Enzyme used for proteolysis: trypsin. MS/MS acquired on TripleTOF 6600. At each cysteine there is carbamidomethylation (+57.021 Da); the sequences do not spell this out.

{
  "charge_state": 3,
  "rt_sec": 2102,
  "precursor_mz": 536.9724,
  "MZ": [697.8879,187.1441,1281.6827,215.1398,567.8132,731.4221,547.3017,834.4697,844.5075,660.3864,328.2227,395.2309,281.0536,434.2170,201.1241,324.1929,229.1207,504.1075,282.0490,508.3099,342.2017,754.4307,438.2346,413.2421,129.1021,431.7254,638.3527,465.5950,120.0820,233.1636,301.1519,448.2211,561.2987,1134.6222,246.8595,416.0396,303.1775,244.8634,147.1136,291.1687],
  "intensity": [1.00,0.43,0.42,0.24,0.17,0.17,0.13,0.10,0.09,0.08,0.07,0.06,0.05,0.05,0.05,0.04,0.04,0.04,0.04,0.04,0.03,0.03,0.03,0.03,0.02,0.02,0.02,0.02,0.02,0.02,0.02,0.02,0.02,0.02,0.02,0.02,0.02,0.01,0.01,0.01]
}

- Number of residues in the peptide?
  A total of 15 residues.

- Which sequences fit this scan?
  TLLFGDKPVTVFGSK
Match probability: 0.99

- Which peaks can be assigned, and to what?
  147.11 → y1
291.17 → y3
438.23 → y4
638.35 → y6
834.47 → y8
1134.62 → y11
567.81 → y11²⁺
1281.68 → y12
697.89 → y13²⁺
465.60 → y13³⁺
754.43 → y14²⁺
215.14 → b2
328.22 → b3
129.10 → y1-H2O
187.14 → a2
201.12 → int. VT
301.15 → int. GDK
448.22 → int. FGDK
120.08 → F immonium
Likely also present: EVIAILMQR/2 at m/z 536.81, with b2 229.12, y2 303.18, b3 342.20, b4 413.24, y3 434.22, y4 547.30, y5 660.39, y6 731.42, y7 844.51